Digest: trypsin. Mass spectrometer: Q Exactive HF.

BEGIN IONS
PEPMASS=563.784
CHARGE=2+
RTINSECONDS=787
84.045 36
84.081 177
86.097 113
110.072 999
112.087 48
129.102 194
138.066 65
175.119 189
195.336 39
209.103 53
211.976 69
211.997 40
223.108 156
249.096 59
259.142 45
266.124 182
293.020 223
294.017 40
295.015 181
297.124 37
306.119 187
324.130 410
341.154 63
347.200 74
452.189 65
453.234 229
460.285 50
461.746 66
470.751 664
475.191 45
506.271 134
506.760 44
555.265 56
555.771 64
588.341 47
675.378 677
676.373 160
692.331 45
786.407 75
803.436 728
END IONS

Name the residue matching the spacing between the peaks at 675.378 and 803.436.
That is a gap of 128.058, so it matches glutamine (Q) (residue mass 128.059).

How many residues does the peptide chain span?
Peptide length = 10 residues.

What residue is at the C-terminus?
Arginine, i.e. R.

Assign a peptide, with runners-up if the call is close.
1. DAHQSQIATR [confident]

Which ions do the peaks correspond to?
imm Q-NH3 84.045; imm L/I 86.097; imm H 110.072; imm R-NH3 112.087; y(1) 175.119; internal AH 209.103; y(2)-NH3 259.142; internal HQ 266.124; b(3)-H2O 306.119; b(3) 324.130; y(3) 347.200; b(4) 452.189; y(4) 460.285; y(8)-H2O++ 461.746; y(8)++ 470.751; y(9)++ 506.271; precursor-NH3++ 555.265; precursor-NH3++ 13C 555.771; y(5) 588.341; y(6) 675.378; y(7)-NH3 786.407; y(7) 803.436